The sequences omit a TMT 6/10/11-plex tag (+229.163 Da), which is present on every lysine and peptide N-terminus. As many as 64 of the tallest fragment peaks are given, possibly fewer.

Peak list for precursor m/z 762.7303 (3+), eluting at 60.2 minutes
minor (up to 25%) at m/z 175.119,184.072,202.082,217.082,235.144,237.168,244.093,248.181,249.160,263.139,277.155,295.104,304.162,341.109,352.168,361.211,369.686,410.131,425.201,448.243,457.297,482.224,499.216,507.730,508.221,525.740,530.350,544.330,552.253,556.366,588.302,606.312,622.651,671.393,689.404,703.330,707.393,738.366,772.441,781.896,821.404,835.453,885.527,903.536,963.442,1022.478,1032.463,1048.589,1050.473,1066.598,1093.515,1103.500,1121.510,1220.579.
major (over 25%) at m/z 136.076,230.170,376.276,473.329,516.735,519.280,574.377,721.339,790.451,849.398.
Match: MSASDQNSAVYLTDTPK
Certainty: 99%
Could also be: none
PTMs: only the fixed ones | Share of listed intensity explained: 76% | Bond coverage: 16 of 16 | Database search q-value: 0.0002 | From protein: Tryptophan--tRNA ligase, cytoplasmic (TrpRS, Q0KI98) | Location: 310-326 | Organism: Drosophila melanogaster | Order not shown by the fragments: none
Labelled peaks:
473.329  y2+
721.339  b5+
230.170  whole tag
574.377  y3+
376.276  y1+
849.398  b6+
790.451  y5+
136.076  imm. Y
519.280  b3+
606.312  b4+
1121.510  b9+
689.404  y4+
1050.473  b8+
963.442  b7+
1220.579  b10+
903.536  y6+
249.160  internal YL-CO
448.243  b2+
1032.463  b8-H2O+
361.211  b1+
1066.598  y7+
772.441  y5-H2O+
1103.500  b9-H2O+
184.072  internal NS-H2O
588.302  b4-H2O+
556.366  y3-H2O+
1093.515  a9+
217.082  internal TD
671.393  y4-H2O+
235.144  internal VY-CO
277.155  internal YL
263.139  internal VY
703.330  b5-H2O+
244.093  internal DQ
202.082  internal NS
821.404  a6+
885.527  y6-H2O+
1022.478  a8+
1048.589  y7-H2O+
237.168  y2++

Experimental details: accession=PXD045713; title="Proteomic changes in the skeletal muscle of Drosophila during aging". Material from Drosophila melanogaster was analysed. The sample: run type: fraction series; strain: w1118; material: thorax (skeletal muscle), male; mixed conditions: age 1 week and 8 weeks; fraction: 15. Enzyme: trypsin. Fragment spectra were generated by HCD and measured on Orbitrap Fusion.